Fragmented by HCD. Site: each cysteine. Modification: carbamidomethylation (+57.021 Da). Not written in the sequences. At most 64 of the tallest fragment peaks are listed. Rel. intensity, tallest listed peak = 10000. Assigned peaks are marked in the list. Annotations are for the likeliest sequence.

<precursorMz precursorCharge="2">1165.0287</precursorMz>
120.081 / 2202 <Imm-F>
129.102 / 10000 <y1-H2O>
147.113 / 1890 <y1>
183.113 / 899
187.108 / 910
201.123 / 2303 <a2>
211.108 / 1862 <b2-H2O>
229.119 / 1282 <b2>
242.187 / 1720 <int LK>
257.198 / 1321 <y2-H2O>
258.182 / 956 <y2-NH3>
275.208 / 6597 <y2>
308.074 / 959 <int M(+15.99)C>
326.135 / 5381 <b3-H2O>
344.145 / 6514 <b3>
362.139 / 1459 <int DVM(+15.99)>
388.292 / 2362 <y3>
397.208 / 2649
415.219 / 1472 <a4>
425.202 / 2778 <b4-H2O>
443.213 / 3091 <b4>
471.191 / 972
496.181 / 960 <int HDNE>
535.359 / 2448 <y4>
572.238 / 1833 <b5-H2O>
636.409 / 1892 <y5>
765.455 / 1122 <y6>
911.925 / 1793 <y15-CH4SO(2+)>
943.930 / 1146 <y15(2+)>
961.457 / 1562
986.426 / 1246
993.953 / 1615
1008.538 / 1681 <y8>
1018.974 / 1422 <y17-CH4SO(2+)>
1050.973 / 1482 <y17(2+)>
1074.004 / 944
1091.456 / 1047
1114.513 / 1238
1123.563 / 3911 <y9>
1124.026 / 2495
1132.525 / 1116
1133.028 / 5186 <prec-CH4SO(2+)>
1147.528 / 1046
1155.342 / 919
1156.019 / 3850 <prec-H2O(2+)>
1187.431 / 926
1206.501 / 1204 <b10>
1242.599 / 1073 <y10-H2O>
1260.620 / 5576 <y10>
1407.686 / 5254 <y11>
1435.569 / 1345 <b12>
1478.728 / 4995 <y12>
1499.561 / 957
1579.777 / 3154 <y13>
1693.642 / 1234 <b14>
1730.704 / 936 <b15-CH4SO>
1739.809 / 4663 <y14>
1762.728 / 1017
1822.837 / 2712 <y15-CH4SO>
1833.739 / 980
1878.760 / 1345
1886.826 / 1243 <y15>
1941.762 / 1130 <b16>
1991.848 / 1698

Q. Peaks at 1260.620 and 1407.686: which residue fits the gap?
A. The spacing of 147.066 matches phenylalanine (F), whose residue mass is 147.068.

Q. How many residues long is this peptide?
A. 19 residues long.

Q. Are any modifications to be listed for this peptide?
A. Yes. The peptide carries the following: oxidation on M5.

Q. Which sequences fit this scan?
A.
* EVDVM(+15.99)CTAFHDNEETFLKK (confidence 0.99)

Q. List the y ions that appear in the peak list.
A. y1, y2, y3, y4, y5, y6, y8, y9, y10, y11, y12, y13, y14, y15 and y17.

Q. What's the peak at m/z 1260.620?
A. The peak at m/z 1260.620 is assigned to y10, which represents the last 10 residues (HDNEETFLKK), charge 1+.

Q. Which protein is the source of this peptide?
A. Albumin (ALB, P02768), residues 143 to 161.

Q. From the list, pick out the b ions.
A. b2, b3, b4, b10, b12, b14 and b16.